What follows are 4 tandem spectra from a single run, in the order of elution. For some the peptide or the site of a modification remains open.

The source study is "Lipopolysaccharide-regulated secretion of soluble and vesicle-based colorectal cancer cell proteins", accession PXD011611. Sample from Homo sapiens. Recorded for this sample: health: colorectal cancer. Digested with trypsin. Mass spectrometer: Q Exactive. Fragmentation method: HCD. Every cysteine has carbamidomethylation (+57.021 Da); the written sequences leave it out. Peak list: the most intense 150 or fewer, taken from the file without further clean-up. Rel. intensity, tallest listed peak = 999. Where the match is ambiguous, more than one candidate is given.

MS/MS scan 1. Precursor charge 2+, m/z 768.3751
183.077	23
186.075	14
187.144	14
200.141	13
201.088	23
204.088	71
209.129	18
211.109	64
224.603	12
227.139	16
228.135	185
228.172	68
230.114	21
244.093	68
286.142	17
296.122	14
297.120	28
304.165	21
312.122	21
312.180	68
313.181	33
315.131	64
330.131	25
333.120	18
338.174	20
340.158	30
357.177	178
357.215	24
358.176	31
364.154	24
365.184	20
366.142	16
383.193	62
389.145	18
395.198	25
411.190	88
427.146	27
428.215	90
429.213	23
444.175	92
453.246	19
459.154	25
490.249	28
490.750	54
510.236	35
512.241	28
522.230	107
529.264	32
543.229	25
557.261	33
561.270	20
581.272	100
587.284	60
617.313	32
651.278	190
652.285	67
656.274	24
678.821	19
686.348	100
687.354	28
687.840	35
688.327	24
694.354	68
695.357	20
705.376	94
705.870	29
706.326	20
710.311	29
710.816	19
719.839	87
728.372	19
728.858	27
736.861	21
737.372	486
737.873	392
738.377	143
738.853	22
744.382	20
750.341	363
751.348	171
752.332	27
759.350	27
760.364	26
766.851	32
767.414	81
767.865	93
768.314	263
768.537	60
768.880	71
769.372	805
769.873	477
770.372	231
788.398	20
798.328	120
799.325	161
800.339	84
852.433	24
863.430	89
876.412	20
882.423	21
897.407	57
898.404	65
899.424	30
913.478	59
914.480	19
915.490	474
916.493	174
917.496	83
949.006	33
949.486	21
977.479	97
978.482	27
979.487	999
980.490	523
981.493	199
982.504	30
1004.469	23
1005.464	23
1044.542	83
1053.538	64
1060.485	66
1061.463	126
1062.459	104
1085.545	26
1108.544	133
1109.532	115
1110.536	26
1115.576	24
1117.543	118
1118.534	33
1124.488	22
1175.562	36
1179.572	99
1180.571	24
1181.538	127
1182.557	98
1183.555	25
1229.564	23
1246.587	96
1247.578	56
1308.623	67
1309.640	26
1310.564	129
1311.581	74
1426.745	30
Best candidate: LNEAQ[Deamidated]PSTIATSM[Oxidation]R
Match probability: 0.99
Other possibilities: none
Intensity explained: 34%
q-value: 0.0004
Explained peaks: 200.14 is a2+, 211.11 is b2-NH3+, 228.14 is b2+, 286.14 is internal PST, 297.12 is internal NEA-H2O, 312.12 is internal EAQ[Deamidated]-H2O, 315.13 is internal NEA, 330.13 is internal EAQ[Deamidated], 340.16 is b3-NH3+, 357.18 is b3+, 411.19 is b4-NH3+, 428.22 is b4+, 444.18 is internal NEAQ[Deamidated], 490.25 is y9++, 510.24 is y4+, 529.26 is a5+, 557.26 is b5+, 581.27 is y5+, 694.35 is y6+, 695.36 is y6+ 13C, 882.42 is y8+, 915.49 is y9-CH4SO+, 916.49 is y9-CH4SO+ 13C, 917.50 is y9-CH4SO+ 13C2, 979.49 is y9+, 980.49 is y9+ 13C, 981.49 is y9+ 13C2, 982.50 is y9+ 13C3, 1108.54 is y10+, 1109.53 is b11-H2O+, 1110.54 is b11-H2O+ 13C, 1115.58 is y11-CH4SO+, 1179.57 is y11+, 1180.57 is y11+ 13C, 1308.62 is y12+

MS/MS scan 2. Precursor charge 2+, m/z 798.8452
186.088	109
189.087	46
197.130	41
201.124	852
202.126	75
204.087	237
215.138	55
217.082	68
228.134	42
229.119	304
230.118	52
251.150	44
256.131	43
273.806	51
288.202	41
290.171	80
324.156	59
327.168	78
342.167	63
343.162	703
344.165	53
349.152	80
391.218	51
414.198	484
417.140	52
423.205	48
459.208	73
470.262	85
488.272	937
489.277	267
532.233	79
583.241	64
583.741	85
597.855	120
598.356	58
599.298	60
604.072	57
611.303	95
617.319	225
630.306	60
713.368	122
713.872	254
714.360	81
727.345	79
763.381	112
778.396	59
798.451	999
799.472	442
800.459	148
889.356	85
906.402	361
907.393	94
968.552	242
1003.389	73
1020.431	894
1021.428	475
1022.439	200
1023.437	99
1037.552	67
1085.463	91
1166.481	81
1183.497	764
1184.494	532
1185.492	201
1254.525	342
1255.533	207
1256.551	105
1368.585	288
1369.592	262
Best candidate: DINAYNCEEPTE[Methyl]K
Match probability: 0.90
Other possibilities: none
Intensity explained: 68%
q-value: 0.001
Explained peaks: 186.09 is internal NA, 201.12 is a2+, 202.13 is a2+ 13C, 228.13 is internal IN, 229.12 is b2+, 290.17 is y2+, 324.16 is internal PTE[Methyl]-H2O, 342.17 is internal PTE[Methyl], 343.16 is b3+, 344.17 is b3+ 13C, 349.15 is internal NAY, 391.22 is y3+, 414.20 is b4+, 470.26 is y4-H2O+, 488.27 is y4+, 489.28 is y4+ 13C, 583.24 is y9-H2O++, 583.74 is y9-NH3++, 599.30 is y5-H2O+, 617.32 is y5+, 889.36 is y7-NH3+, 906.40 is y7+, 1020.43 is y8+, 1021.43 is y8+ 13C, 1022.44 is y8+ 13C2, 1023.44 is y8+ 13C3, 1166.48 is y9-NH3+, 1183.50 is y9+, 1184.49 is y9+ 13C, 1185.49 is y9+ 13C2, 1254.53 is y10+, 1255.53 is y10+ 13C, 1368.59 is y11+, 1369.59 is y11+ 13C

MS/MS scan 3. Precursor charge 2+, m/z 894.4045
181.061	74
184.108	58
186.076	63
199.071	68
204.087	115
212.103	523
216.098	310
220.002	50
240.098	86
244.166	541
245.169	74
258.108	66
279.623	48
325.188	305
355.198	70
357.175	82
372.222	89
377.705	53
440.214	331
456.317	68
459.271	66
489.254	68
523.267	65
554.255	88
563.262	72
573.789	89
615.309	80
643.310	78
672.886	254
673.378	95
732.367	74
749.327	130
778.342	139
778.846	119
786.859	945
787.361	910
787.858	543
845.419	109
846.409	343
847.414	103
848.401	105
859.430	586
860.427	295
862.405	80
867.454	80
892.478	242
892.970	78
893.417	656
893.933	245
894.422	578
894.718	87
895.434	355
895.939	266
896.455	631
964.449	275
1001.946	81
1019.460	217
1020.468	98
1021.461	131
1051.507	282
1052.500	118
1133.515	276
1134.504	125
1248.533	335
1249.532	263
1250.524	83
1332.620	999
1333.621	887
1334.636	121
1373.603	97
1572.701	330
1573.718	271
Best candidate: unidentified

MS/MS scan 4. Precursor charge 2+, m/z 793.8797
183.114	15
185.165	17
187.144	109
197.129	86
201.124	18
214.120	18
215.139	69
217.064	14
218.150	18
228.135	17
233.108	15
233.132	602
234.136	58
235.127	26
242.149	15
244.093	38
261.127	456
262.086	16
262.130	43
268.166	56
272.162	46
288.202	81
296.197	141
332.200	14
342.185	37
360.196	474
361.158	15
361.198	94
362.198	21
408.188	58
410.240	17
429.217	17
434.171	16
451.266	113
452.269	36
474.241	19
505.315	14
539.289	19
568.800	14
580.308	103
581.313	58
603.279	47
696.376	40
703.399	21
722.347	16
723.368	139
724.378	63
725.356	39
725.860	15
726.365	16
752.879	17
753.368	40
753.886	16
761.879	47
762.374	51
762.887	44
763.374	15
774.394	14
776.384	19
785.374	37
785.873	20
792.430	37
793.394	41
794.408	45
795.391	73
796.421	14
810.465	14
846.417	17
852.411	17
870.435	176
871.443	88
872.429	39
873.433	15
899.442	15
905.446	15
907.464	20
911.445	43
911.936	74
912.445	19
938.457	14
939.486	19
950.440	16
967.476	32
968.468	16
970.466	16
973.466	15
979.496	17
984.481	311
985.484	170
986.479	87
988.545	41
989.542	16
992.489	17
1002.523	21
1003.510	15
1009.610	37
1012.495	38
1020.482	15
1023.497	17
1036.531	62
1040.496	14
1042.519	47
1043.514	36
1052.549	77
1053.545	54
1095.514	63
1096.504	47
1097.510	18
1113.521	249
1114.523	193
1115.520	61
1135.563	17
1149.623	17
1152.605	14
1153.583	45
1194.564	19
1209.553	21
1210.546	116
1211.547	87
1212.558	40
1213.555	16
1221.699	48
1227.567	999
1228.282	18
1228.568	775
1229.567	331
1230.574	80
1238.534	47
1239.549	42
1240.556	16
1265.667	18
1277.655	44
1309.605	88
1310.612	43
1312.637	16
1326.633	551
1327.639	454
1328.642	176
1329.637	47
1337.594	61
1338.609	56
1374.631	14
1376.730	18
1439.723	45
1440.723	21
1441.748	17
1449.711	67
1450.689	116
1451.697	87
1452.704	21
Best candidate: M[Oxidation]LVNENFE[Methyl]EYLR
Match probability: 0.90
Other possibilities: none
Intensity explained: 74%
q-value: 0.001
Explained peaks: 197.13 is b2-CH4SO+, 214.12 is internal VN, 233.13 is a2+, 234.14 is a2+ 13C, 244.09 is internal NE, 261.13 is b2+, 262.13 is b2+ 13C, 288.20 is y2+, 296.20 is b3-CH4SO+, 332.20 is a3+, 342.19 is b3-H2O+, 360.20 is b3+, 361.20 is b3+ 13C, 362.20 is b3+ 13C2, 410.24 is b4-CH4SO+, 451.27 is y3+, 452.27 is y3+ 13C, 474.24 is b4+, 580.31 is y4+, 581.31 is y4+ 13C, 603.28 is b5+, 723.37 is y5+, 724.38 is y5+ 13C, 761.88 is p-CH4SO++, 762.37 is p-CH4SO++ 13C, 785.37 is p-NH3++, 785.87 is p-NH3++ 13C, 870.44 is y6+, 871.44 is y6+ 13C, 984.48 is y7+, 985.48 is y7+ 13C, 986.48 is y7+ 13C2, 1095.51 is y8-H2O+, 1113.52 is y8+, 1114.52 is y8+ 13C, 1115.52 is y8+ 13C2, 1209.55 is y9-H2O+, 1210.55 is y9-NH3+, 1211.55 is y9-NH3+ 13C, 1212.56 is y9-NH3+ 13C2, 1213.56 is y9-NH3+ 13C3, 1227.57 is y9+, 1228.57 is y9+ 13C, 1229.57 is y9+ 13C2, 1230.57 is y9+ 13C3, 1309.61 is y10-NH3+, 1310.61 is y10-NH3+ 13C, 1326.63 is y10+, 1327.64 is y10+ 13C, 1328.64 is y10+ 13C2, 1329.64 is y10+ 13C3, 1439.72 is y11+, 1440.72 is y11+ 13C